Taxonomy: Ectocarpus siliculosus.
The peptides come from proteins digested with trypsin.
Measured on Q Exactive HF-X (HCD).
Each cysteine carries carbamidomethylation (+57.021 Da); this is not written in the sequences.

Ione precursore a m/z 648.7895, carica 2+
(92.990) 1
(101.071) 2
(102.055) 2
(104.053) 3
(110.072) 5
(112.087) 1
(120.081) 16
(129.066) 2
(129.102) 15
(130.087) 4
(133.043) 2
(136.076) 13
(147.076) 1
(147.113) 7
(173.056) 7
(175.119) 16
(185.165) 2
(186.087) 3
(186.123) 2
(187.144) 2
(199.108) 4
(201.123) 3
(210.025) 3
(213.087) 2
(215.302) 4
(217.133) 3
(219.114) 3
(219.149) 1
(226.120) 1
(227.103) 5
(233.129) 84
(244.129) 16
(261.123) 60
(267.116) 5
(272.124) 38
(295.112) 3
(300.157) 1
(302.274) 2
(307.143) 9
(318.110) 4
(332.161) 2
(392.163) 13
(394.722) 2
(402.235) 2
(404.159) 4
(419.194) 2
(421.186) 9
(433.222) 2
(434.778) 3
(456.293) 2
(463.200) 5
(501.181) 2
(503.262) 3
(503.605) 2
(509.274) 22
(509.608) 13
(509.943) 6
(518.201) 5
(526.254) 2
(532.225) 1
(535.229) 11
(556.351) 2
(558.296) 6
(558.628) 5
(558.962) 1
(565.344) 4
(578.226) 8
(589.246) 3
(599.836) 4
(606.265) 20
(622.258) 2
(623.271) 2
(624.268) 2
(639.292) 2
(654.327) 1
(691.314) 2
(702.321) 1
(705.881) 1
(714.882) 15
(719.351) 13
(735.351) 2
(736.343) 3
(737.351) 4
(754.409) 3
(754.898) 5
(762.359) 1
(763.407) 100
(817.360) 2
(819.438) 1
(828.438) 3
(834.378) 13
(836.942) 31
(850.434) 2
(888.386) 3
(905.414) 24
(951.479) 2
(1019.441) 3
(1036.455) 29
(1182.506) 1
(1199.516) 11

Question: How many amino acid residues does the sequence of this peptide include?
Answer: Number of residues: 11.

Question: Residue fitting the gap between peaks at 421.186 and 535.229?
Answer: With a residue mass of 114.043, asparagine (N) matches the gap of 114.043.

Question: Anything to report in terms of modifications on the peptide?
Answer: No, none to report.

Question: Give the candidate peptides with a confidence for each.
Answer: PYMADIANNCK, probability 99%

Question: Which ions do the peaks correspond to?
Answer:
104.053: imm M
129.102: y1-18
130.087: y1-17
133.043: imm C(cam)
136.076: imm Y
147.113: y1
186.087: internal AN
233.129: a2
261.123: b2
267.116: internal YM-28
295.112: internal YM
300.157: internal ADI
307.143: y2
318.110: internal MAD
392.163: b3
404.159: y3-17
421.186: y3
463.200: b4
518.201: y4-17
535.229: y4
578.226: b5
589.246: y5-17
606.265: y5
691.314: b6
702.321: y6-17
719.351: y6
834.378: y7
888.386: y8-17
905.414: y8
1036.455: y9
1199.516: y10